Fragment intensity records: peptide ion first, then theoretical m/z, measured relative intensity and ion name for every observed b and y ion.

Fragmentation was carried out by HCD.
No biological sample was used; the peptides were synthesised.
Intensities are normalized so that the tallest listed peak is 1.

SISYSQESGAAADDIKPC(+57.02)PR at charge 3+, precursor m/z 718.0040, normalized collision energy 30
• 175.119 — 0.057 (y1);
• 201.123 — 0.088 (b2);
• 272.172 — 0.084 (y2);
• 288.155 — 0.314 (b3);
• 329.179 — 0.048 (y5++);
• 443.234 — 0.039 (y7++);
• 451.219 — 0.089 (b4);
• 500.748 — 0.042 (y8++);
• 529.255 — 0.600 (y4);
• 536.266 — 0.058 (y9++);
• 571.785 — 0.121 (y10++);
• 607.303 — 0.104 (y11++);
• 635.814 — 0.193 (y12++);
• 657.350 — 0.229 (y5);
• 679.330 — 0.625 (y13++);
• 743.851 — 0.568 (y14++);
• 770.434 — 0.185 (y6);
• 807.881 — 0.296 (y15++);
• 851.397 — 1.000 (y16++);
• 885.461 — 0.132 (y7);
• 932.928 — 0.701 (y17++);
• 1000.488 — 0.163 (y8);
• 1071.525 — 0.163 (y9);
• 1142.562 — 0.135 (y10);
• 1270.621 — 0.088 (y12);
• 1357.653 — 0.088 (y13);
• 1486.695 — 0.052 (y14)

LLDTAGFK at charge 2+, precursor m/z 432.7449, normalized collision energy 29
• 147.113 — 0.110 (y1);
• 227.175 — 0.170 (b2);
• 294.181 — 0.043 (y2);
• 342.202 — 0.022 (b3);
• 351.203 — 0.062 (y3);
• 376.203 — 0.024 (y7++);
• 422.240 — 0.075 (y4);
• 523.287 — 0.155 (y5);
• 638.314 — 1.000 (y6);
• 751.398 — 0.610 (y7)

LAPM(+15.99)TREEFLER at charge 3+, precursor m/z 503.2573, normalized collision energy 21
• 175.119 — 0.003 (y1);
• 185.128 — 0.152 (b2);
• 304.162 — 0.001 (y2);
• 417.246 — 0.003 (y3);
• 472.729 — 0.004 (b8++);
• 540.278 — 0.009 (y8++);
• 546.263 — 0.001 (b9++);
• 564.314 — 0.006 (y4);
• 613.795 — 0.013 (y9++);
• 662.322 — 1.000 (y10++);
• 693.357 — 0.001 (y5);
• 697.840 — 0.065 (y11++);
• 822.399 — 0.001 (y6)

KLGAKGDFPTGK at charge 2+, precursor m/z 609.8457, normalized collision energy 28
• 147.113 — 0.500 (y1);
• 204.134 — 0.344 (y2);
• 305.182 — 0.197 (y3);
• 402.235 — 0.337 (y4);
• 489.256 — 0.513 (y10++);
• 498.340 — 0.202 (b5);
• 545.798 — 0.660 (y11++);
• 549.303 — 0.475 (y5);
• 670.388 — 0.558 (b7);
• 721.352 — 0.493 (y7);
• 817.457 — 0.391 (b8);
• 849.446 — 0.200 (y8);
• 977.505 — 1.000 (y10);
• 1072.579 — 0.420 (b11);
• 1090.589 — 0.619 (y11)

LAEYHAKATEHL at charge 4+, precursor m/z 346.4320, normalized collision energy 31
• 132.102 — 0.215 (y1);
• 185.128 — 0.063 (b2);
• 269.161 — 1.000 (y2);
• 302.831 — 0.064 (y8+++);
• 385.214 — 0.096 (y7++);
• 398.203 — 0.247 (y3);
• 453.743 — 0.764 (y8++);
• 499.251 — 0.264 (y4);
• 535.275 — 0.424 (y9++);
• 570.288 — 0.526 (y5);
• 599.796 — 0.169 (y10++);
• 698.383 — 0.434 (y6);
• 769.420 — 0.798 (y7);
• 906.479 — 0.109 (y8)

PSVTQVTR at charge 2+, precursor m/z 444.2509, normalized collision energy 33
• 175.119 — 0.085 (y1);
• 185.092 — 0.319 (b2);
• 276.167 — 0.047 (y2);
• 284.160 — 0.054 (b3);
• 302.674 — 0.014 (y5++);
• 352.208 — 0.003 (y6++);
• 375.235 — 0.082 (y3);
• 385.208 — 0.018 (b4);
• 503.294 — 0.159 (y4);
• 513.267 — 0.013 (b5);
• 604.341 — 0.622 (y5);
• 612.335 — 0.007 (b6);
• 703.410 — 0.494 (y6);
• 713.383 — 0.006 (b7);
• 790.442 — 1.000 (y7)